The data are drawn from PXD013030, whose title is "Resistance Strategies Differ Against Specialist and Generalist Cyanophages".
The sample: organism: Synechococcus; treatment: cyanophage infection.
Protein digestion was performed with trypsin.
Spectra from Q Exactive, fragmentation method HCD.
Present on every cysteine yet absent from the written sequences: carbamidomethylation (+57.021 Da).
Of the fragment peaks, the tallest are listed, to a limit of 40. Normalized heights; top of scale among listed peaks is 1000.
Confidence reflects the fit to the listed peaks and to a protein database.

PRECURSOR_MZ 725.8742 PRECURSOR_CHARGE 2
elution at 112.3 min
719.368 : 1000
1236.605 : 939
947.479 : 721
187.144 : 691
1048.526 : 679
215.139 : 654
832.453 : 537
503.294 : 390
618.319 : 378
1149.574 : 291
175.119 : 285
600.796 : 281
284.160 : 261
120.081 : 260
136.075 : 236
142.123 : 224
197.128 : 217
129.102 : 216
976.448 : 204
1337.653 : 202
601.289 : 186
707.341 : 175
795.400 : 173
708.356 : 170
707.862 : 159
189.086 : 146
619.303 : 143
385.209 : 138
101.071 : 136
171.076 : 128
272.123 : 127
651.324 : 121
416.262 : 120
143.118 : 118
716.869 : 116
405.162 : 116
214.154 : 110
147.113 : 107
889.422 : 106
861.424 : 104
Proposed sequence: ITSTTDLTDSGLAR (prob. 99%)
PTMs: none
Theoretical neutral mass: 1449.7311 Da
Precursor mass error: +1.9 ppm
Share of listed intensity explained: 70%
Bonds covered: 11 of 13
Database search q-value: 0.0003
Termini: one end was not made by the enzyme
Peak identities: 171.076 (internal TS-H2O) | 175.119 (y1) | 187.144 (a2) | 189.086 (internal TS) | 197.128 (b2-H2O) | 215.139 (b2) | 284.160 (b3-H2O) | 385.209 (b4-H2O) | 405.162 (internal STTD) | 416.262 (y4) | 503.294 (y5) | 618.319 (y6) | 716.869 (p-H2O^2+) | 719.368 (y7) | 832.453 (y8) | 947.479 (y9) | 1048.526 (y10) | 1149.574 (y11) | 1236.605 (y12) | 1337.653 (y13)